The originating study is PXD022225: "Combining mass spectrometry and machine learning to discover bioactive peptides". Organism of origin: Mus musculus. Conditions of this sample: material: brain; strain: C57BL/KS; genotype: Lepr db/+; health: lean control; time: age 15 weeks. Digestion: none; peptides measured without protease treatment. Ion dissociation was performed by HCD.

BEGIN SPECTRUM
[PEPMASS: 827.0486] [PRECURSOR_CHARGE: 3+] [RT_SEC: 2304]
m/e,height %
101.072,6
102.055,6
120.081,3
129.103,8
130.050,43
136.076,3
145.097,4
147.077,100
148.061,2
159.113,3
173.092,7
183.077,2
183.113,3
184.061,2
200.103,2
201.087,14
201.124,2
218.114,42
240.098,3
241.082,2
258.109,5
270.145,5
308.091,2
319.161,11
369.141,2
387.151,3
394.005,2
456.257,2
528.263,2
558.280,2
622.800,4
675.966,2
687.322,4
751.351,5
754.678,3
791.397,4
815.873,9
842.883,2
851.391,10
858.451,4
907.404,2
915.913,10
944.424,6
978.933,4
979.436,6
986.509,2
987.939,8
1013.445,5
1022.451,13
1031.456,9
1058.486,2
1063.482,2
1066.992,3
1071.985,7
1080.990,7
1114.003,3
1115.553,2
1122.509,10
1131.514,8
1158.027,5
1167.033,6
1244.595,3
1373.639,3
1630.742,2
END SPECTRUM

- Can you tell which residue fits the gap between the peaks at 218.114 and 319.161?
  The peaks are 101.047 apart, matching threonine (T) with residue mass 101.048.

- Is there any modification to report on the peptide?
  No, none.

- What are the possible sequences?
  MKARELEQEEEQEAEGSSVTAQ
Confidence in the match: 0.98

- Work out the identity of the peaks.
  y1: 147.077
y1-NH3: 130.050
y2: 218.114
y2-NH3: 201.087
b18-H2O²⁺: 1022.451
y3: 319.161
b20-H2O²⁺: 1122.509
b15²⁺: 915.913
b14²⁺: 851.391
b13²⁺: 815.873
b18²⁺: 1031.456
b20²⁺: 1131.514
b17²⁺: 987.939
TA internal: 173.092
b19-H2O²⁺: 1071.985
b19²⁺: 1080.990
b16²⁺: 944.424
b17-NH3²⁺: 979.436
b21²⁺: 1167.033
imm(Q): 101.072
imm(E): 102.055
EQ internal: 258.109
b21-H2O²⁺: 1158.027
b12²⁺: 751.351
b17-H2O²⁺: 978.933
b10²⁺: 622.800
b11²⁺: 687.322
TA-CO internal: 145.097
b7: 858.451
b10: 1244.595
EQ-H2O internal: 240.098
b11: 1373.639
VT-H2O internal: 183.113
EQE internal: 387.151
b8: 986.509
y2-H2O: 200.103
EQE-H2O internal: 369.141
b9: 1115.553
b14-NH3²⁺: 842.883
b15-NH3²⁺: 907.404
b9²⁺: 558.280
b13: 1630.742
VT internal: 201.124

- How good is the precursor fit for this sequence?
  We calculate m/z 827.0466, so the error is +2.4 ppm.

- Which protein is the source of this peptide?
  Calcitonin gene-related peptide 1 (Calca, Q99JA0), residues 59 to 80.

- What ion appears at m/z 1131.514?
  The peak at m/z 1131.514 is b20²⁺: the first 20 residues (MKARELEQEEEQEAEGSSVT), charge 2+.